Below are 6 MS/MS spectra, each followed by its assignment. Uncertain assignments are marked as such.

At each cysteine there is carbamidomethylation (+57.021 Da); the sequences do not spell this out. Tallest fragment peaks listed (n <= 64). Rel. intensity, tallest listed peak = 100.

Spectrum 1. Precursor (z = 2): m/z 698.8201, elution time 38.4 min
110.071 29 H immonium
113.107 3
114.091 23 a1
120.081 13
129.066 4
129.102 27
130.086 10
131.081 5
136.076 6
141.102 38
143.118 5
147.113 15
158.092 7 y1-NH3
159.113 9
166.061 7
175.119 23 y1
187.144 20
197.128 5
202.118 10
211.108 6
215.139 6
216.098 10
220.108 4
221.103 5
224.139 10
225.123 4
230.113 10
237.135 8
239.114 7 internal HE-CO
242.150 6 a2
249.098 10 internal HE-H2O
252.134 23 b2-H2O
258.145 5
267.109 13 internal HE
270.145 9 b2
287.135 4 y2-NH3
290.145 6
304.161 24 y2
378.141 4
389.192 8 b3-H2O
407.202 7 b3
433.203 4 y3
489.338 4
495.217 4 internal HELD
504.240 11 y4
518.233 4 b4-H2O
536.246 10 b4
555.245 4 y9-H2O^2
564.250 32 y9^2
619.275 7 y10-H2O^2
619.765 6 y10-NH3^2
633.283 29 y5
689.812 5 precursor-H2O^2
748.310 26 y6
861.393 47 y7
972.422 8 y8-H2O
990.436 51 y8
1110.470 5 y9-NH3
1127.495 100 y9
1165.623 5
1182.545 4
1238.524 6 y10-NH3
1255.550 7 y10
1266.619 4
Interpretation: (+42.01)-VQHELDEAEER
Certainty: secure, 99%
Alternatives: n/a
Modifications: acetylation on the N-terminus
Molecular formula: C57H89N17O24
Stretches of unproven order: none

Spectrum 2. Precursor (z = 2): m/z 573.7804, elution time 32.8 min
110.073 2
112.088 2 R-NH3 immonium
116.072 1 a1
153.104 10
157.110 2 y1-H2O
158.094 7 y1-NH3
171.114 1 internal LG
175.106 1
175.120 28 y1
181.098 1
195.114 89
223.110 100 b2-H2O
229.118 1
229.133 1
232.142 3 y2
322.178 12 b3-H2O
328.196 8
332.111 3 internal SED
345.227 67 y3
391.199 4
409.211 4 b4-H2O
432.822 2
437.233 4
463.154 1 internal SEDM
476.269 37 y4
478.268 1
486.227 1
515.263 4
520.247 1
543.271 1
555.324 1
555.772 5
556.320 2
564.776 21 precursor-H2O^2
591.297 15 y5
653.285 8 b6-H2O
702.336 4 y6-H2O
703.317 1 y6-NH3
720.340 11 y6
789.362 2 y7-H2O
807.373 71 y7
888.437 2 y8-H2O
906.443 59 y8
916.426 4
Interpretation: (+42.01)-TPVSEDMLGR
Certainty: secure, 99%
Alternatives: n/a
Modifications: acetylation on the N-terminus
Molecular formula: C47H79N13O18S
Stretches of unproven order: T1-P2

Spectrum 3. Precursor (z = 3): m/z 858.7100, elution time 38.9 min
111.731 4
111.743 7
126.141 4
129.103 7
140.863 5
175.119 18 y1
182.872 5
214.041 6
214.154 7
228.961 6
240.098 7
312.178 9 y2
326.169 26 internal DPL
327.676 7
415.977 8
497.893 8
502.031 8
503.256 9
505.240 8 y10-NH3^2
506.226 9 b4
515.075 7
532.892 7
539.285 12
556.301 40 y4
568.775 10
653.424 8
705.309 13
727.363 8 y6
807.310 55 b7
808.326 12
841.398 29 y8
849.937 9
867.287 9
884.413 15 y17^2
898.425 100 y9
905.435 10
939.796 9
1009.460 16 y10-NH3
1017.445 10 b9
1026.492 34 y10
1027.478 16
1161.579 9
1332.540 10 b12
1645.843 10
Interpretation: KFDDGEDPLDAESQ(+0.98)QGGGGNPFHR
Certainty: uncertain, 60%
Alternatives: KFDDGEDPLDAESQQ(+0.98)GGGGNPFHR, outside chance, 20%; KFDDGEDPLDAESQQGGGGNPFHR via the M+1 peak, outside chance, 10%
Source protein: DnaJ homolog subfamily C member 3 (DNAJC3, Q13217)

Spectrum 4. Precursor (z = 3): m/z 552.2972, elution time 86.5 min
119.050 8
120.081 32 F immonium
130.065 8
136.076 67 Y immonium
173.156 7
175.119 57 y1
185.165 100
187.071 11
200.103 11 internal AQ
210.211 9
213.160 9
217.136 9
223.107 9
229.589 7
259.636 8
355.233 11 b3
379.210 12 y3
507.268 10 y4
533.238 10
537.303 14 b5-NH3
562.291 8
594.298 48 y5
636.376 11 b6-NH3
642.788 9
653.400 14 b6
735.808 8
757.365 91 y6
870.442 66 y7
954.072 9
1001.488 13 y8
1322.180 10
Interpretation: QLIAQVMLYSQGFR via the M+1 peak
Certainty: probable, 90%
Alternatives: n/a
Modifications: none
Molecular formula: C75H120N20O20S
Source protein: Cytoplasmic dynein 1 heavy chain 1 (DYNC1H1, Q14204)
Stretches of unproven order: Q1-I3, A4-V6, G12-F13

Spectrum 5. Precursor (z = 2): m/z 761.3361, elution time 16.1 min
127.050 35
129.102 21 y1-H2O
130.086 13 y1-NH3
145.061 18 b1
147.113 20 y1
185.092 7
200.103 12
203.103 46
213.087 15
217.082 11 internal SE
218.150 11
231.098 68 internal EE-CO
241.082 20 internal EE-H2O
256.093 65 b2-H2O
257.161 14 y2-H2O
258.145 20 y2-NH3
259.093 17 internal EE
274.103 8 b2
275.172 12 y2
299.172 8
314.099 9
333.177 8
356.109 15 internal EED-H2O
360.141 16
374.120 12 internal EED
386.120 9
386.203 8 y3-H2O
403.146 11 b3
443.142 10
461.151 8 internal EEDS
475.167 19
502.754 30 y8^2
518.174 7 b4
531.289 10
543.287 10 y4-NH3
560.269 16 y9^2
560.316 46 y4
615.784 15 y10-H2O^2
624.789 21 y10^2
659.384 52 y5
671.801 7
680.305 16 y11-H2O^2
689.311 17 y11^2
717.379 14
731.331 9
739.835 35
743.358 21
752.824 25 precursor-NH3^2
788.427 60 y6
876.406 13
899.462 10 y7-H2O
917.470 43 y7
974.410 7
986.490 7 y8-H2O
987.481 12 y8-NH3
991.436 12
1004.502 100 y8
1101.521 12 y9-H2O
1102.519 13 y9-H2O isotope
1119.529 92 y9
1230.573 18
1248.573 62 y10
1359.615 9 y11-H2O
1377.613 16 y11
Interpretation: (+43.01)-TEEDSEEVREQK
Certainty: secure, 99%
Alternatives: n/a
Modifications: carbamylation on the N-terminus
Molecular formula: C59H96N18O29
Source protein: Hsp90 co-chaperone Cdc37 (CDC37, Q16543)
Stretches of unproven order: R9-E10

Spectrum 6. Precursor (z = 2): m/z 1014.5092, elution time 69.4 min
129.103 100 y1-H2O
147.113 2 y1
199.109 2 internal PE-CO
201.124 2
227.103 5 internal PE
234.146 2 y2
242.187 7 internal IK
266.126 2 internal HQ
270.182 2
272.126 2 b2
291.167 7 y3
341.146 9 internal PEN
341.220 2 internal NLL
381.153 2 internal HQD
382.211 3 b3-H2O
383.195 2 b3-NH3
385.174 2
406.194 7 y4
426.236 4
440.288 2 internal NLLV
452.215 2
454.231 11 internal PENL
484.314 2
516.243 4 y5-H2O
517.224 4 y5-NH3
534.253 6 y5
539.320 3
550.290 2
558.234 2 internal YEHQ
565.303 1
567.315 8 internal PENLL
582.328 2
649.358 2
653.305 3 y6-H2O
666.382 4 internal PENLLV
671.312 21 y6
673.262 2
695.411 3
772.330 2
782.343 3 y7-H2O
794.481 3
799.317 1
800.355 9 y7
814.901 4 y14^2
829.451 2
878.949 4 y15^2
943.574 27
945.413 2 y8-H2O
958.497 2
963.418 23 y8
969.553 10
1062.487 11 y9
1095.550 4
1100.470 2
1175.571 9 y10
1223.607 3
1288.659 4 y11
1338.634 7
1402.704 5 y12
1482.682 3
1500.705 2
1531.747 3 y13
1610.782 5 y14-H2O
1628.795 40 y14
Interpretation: (+43.01)-DIKPENLLVYEHQDGSK
Certainty: secure, 99%
Alternatives: n/a
Modifications: carbamylation on the N-terminus
Molecular formula: C88H138N24O31
Source protein: Serine/threonine-protein kinase DCLK1 (DCLK1, O15075)
Stretches of unproven order: D1-I2

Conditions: Source organism: Homo sapiens. The digesting enzyme was trypsin. Fragmentation = HCD.